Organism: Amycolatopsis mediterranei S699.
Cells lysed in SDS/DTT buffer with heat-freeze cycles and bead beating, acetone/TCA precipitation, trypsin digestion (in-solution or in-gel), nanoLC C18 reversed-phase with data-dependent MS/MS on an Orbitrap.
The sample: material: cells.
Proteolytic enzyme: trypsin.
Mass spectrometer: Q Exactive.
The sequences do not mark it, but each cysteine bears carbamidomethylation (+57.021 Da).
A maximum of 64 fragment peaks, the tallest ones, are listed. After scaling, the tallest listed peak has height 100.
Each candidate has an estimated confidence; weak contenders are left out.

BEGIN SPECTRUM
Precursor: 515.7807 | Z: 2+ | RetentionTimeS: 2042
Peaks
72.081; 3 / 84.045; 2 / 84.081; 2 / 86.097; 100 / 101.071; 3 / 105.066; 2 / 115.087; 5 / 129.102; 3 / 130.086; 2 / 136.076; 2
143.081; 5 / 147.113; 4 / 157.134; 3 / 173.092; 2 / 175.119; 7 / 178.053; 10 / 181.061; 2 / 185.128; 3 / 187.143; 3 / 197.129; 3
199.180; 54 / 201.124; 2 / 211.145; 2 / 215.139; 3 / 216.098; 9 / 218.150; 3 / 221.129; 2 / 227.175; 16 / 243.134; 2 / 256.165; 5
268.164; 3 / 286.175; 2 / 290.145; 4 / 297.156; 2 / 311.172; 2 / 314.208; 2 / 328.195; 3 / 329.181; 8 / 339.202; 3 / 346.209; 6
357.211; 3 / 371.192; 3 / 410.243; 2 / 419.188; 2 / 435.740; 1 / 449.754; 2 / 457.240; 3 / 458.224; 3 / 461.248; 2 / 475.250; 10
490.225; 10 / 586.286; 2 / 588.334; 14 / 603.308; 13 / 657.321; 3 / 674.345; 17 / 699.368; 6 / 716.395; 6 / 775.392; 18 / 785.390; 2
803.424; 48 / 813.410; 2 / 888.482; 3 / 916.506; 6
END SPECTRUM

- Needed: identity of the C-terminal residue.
  R, arginine.

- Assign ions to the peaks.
  86.097 -> immonium L/I, 775.392 -> y7, 674.345 -> y6, 603.308 -> y5, 490.225 -> y4, 175.119 -> y1, 143.081 -> b2, 256.165 -> b3, 115.087 -> a2, 290.145 -> y2, 268.164 -> int ALT-H2O, 339.202 -> b4-H2O, 215.139 -> int LT, 888.482 -> y8, 185.128 -> int AL, 197.129 -> int LT-H2O, 657.321 -> y6-NH3, 157.134 -> int AL-CO, 357.211 -> b4, 187.143 -> int LT-CO, 410.243 -> b5-H2O, 84.045 -> immonium E-H2O, 419.188 -> y3, 173.092 -> int TA, 586.286 -> y5-NH3, 286.175 -> int ALT, 435.740 -> y8-H2O^2

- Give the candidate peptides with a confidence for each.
  AALTAIAEDR (0.99)
Likely co-fragmented peptide: LLSQLEQAK (2+), giving 147.113 -> y1, 218.150 -> y2, 227.175 -> b2, 314.208 -> b3, 346.209 -> y3, 475.250 -> y4, 588.334 -> y5, 716.395 -> y6, 803.424 -> y7, 916.506 -> y8